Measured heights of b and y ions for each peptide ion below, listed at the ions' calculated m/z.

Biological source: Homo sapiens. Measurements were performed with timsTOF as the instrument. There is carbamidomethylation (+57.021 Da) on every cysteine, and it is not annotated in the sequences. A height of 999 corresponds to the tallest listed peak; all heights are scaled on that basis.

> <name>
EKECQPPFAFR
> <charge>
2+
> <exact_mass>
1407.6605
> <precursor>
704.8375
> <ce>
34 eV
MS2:
258.145 (169) "b2"
322.187 (265) "y2"
387.187 (99) "b3"
393.224 (143) "y3"
540.293 (126) "y4"
547.218 (238) "b4"
637.346 (329) "y5"
675.277 (175) "b5"
734.398 (999) "y6"
772.329 (46) "b6"
862.457 (68) "y7"
1016.451 (48) "b8"
1022.488 (60) "y8"
1087.488 (95) "b9"
1151.530 (100) "y9"
1234.556 (60) "b10"

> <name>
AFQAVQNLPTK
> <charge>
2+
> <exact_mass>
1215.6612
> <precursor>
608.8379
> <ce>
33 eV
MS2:
248.160 (830) "y2"
345.213 (830) "y3"
347.171 (288) "b3"
418.208 (474) "b4"
517.277 (635) "b5"
572.340 (245) "y5"
645.336 (652) "b6"
700.399 (737) "y6"
799.467 (491) "y7"
870.504 (999) "y8"
872.462 (550) "b8"
998.563 (364) "y9"

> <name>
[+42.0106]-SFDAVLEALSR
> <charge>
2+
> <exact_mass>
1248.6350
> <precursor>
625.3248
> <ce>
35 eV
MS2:
562.251 (290) "b5"
575.315 (319) "y5"
675.335 (542) "b6"
688.399 (999) "y6"
804.377 (290) "b7"
875.415 (294) "b8"
1075.531 (92) "b10"

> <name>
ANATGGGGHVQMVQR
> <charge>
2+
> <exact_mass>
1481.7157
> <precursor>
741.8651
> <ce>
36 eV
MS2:
257.124 (732) "b3"
303.178 (999) "y2"
358.172 (802) "b4"
402.246 (528) "y3"
415.194 (591) "b5"
529.237 (380) "b7"
533.286 (253) "y4"
586.258 (204) "b8"
661.345 (352) "y5"
723.317 (274) "b9"
760.413 (253) "y6"
822.385 (232) "b10"
897.472 (500) "y7"
950.444 (457) "b11"
954.494 (485) "y8"
1011.515 (352) "y9"
1068.537 (289) "y10"
1081.484 (225) "b12"
1125.558 (556) "y11"
1180.553 (380) "b13"
1226.606 (422) "y12"
1297.643 (338) "y13"
1308.611 (267) "b14"

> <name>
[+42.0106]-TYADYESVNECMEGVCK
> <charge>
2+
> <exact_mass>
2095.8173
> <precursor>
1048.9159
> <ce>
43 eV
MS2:
307.129 (589) "b2"
307.143 (292) "y2"
378.166 (265) "b3"
463.233 (999) "y4"
493.193 (972) "b4"
592.276 (427) "y5"
656.256 (664) "b5"
723.316 (605) "y6"
785.299 (545) "b6"
872.331 (362) "b7"
883.347 (157) "y7"
971.399 (275) "b8"
1012.390 (335) "y8"
1126.433 (308) "y9"
1225.501 (567) "y10"
1312.533 (200) "y11"
1441.576 (178) "y12"
1604.639 (302) "y13"

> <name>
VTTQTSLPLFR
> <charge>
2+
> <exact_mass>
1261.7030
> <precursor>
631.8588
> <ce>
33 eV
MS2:
430.230 (424) "b4"
435.271 (330) "y3"
531.277 (155) "b5"
532.324 (367) "y4"
645.408 (310) "y5"
731.393 (196) "b7"
732.440 (383) "y6"
833.488 (958) "y7"
961.547 (298) "y8"
1062.594 (999) "y9"
1088.599 (184) "b10"
1163.642 (212) "y10"

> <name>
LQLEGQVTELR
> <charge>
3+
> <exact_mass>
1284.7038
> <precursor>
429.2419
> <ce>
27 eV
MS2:
288.203 (114) "y2"
355.234 (88) "b3"
401.725 (122) "y7^2"
417.246 (45) "y3"
466.246 (164) "y8^2"
484.277 (105) "b4"
518.293 (640) "y4"
522.788 (150) "y9^2"
586.817 (122) "y10^2"
617.362 (999) "y5"
669.357 (44) "b6"
745.420 (69) "y6"
802.442 (358) "y7"
931.484 (264) "y8"
1044.568 (98) "y9"

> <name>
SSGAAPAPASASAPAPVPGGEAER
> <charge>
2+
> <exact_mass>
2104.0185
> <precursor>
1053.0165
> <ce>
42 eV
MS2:
374.167 (999) "b5"
504.241 (353) "y4"
542.257 (323) "b7"
618.284 (432) "y6"
639.310 (493) "b8"
715.337 (323) "y7"
911.458 (609) "y9"
955.448 (219) "b12"
1026.485 (615) "b13"
1079.548 (353) "y11"
1150.585 (609) "y12"
1194.575 (755) "b15"
1390.696 (560) "b17"
1466.723 (512) "y16"
1563.776 (256) "y17"

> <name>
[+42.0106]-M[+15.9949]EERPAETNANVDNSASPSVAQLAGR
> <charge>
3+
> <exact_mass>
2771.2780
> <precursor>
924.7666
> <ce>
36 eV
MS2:
232.140 (669) "y2"
303.178 (512) "y3"
416.262 (605) "y4"
449.759 (694) "y9^2"
451.190 (709) "b7^2"
493.275 (709) "y10^2"
528.793 (487) "y11^2"
544.320 (305) "y5"
594.253 (526) "b10^2"
604.240 (438) "b4"
615.357 (276) "y6"
629.331 (625) "y13^2"
651.275 (487) "b11^2"
686.844 (374) "y14^2"
700.809 (605) "b12^2"
701.292 (537) "b5"
714.426 (350) "y7"
736.379 (566) "y15^2"
758.323 (620) "b13^2"
772.329 (202) "b6"
793.400 (379) "y16^2"
801.458 (256) "y8"
815.344 (512) "b14^2"
858.860 (443) "b15^2"
885.940 (276) "y18^2"
894.379 (290) "b16^2"
898.510 (433) "y9"
901.372 (320) "b7"
936.464 (409) "y19^2"
937.895 (537) "b17^2"
985.543 (999) "y10"
1000.985 (251) "y20^2"
1002.420 (256) "b8"
1036.504 (517) "y21^2"
1056.580 (719) "y11"
1079.471 (635) "b20^2"
1085.030 (221) "y22^2"
1116.463 (212) "b9"
1143.612 (143) "y12"
1187.500 (182) "b10"
1301.543 (251) "b11"
1372.682 (266) "y14"
1400.611 (221) "b12"
1585.793 (340) "y16"

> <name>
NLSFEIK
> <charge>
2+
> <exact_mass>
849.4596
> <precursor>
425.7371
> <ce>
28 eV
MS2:
260.197 (516) "y2"
389.239 (490) "y3"
536.308 (630) "y4"
623.340 (999) "y5"
736.424 (395) "y6"

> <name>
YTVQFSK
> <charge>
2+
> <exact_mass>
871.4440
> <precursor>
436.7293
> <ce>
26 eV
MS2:
265.118 (443) "b2"
364.187 (210) "b3"
381.213 (771) "y3"
492.245 (887) "b4"
509.272 (386) "y4"
608.340 (343) "y5"
709.388 (999) "y6"

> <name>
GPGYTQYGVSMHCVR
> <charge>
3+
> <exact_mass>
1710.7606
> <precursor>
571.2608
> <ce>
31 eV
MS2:
212.103 (549) "b3"
375.166 (708) "b4"
395.178 (565) "y6^2"
434.218 (746) "y3"
473.223 (999) "y8^2"
476.214 (527) "b5"
554.755 (587) "y9^2"
571.277 (702) "y4"
604.273 (390) "b6"
669.308 (549) "y11^2"
702.317 (209) "y5"
750.840 (615) "y12^2"
767.336 (758) "b7"
779.350 (604) "y13^2"
789.349 (296) "y6"
824.357 (609) "b8"
945.439 (615) "y8"
1108.503 (263) "y9"